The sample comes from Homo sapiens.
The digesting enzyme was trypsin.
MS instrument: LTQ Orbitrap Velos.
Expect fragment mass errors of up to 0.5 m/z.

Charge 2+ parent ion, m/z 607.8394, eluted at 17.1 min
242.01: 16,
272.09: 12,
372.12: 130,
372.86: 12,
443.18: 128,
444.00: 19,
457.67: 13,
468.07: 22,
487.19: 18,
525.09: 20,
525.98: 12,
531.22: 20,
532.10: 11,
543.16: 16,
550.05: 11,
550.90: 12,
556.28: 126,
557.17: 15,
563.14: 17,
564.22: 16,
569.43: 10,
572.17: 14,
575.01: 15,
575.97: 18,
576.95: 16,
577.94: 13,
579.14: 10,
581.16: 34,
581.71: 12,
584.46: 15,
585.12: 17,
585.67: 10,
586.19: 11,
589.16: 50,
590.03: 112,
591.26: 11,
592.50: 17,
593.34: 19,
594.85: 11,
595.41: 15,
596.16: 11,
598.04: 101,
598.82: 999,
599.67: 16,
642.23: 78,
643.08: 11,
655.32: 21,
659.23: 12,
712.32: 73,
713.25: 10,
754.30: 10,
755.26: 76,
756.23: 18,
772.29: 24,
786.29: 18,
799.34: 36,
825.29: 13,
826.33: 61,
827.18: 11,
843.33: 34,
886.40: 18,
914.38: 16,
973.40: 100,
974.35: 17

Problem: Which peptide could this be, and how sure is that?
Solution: QISSSGVIAPGAK
Est. probability: 0.99
Could also be: n/a

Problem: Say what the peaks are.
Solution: 372.12 = y4, 443.18 = y5, 444.00 = y5 isotope, 556.28 = y6, 557.17 = y6 isotope, 598.82 = prec-H2O++, 642.23 = b7-NH3, 643.08 = b7-NH3 isotope, 655.32 = y7, 712.32 = y8, 713.25 = y8 isotope, 755.26 = b8-NH3, 756.23 = b8-NH3 isotope, 772.29 = b8, 799.34 = y9, 826.33 = b9-NH3, 827.18 = b9-NH3 isotope, 843.33 = b9, 973.40 = y11, 974.35 = y11 isotope

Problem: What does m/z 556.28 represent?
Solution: At m/z 556.28: y6, corresponding to the last 6 residues (IAPGAK), charge 1+.

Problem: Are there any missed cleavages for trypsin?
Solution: Missed cleavages: none.

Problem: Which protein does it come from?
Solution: Apolipoprotein B-100 (APOB, P04114), residues 847 to 859.